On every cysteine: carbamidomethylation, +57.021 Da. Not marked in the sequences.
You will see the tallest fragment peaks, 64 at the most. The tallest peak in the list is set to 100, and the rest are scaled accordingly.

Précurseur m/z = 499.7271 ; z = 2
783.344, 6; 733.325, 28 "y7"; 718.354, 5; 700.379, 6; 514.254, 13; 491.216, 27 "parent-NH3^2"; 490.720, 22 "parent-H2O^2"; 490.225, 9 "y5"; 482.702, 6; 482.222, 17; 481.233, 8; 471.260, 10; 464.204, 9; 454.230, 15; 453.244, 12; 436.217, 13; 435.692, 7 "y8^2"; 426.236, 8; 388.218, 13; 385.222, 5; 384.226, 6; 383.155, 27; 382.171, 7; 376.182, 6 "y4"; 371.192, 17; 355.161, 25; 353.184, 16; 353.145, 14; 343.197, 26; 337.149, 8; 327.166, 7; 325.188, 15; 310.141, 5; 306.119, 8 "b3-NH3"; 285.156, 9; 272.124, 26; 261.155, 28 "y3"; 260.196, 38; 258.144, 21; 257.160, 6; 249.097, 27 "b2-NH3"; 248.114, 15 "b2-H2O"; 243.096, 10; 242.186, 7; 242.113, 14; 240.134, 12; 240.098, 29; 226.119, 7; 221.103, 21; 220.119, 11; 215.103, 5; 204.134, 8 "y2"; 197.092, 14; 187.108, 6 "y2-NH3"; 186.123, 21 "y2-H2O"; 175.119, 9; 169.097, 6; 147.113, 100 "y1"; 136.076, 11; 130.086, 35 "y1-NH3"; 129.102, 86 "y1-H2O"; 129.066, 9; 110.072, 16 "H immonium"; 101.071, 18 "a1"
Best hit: QHGWNDGGK
Estimated confidence: 0.99
PTMs: none
Molecular formula: C42H59N15O14
Theoretical neutral mass: 997.4366 Da
Mass error: +3.1 ppm
Bonds covered: 7 of 8
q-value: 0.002
Order taken from the database: G3-W4

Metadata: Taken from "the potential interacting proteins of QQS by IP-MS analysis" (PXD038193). The sample under study is from Arabidopsis thaliana. The peptides come from proteins digested with trypsin. The peptide ions were fragmented by HCD; the mass spectrometer was LTQ.